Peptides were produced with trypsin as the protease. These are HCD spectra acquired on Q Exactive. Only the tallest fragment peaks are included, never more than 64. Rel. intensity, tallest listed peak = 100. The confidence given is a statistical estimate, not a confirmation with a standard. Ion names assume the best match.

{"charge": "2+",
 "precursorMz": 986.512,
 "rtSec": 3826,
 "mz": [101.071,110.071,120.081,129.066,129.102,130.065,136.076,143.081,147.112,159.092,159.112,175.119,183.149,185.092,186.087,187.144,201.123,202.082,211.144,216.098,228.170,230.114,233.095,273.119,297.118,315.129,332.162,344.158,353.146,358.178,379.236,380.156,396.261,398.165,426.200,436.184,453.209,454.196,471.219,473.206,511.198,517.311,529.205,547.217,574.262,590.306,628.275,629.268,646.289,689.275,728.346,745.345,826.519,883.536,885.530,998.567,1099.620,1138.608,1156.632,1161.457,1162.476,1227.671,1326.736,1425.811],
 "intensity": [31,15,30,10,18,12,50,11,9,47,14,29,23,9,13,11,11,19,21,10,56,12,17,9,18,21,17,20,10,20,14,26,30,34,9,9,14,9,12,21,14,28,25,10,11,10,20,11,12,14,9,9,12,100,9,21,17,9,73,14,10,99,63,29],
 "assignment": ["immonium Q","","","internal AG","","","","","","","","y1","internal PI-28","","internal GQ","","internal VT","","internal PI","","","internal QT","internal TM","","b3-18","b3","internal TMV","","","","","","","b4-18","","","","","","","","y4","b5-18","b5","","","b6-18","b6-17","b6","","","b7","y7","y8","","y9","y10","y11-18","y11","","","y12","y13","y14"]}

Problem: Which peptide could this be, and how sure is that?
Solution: EGQTMVVAGTDGPIVTQIR, probability 99%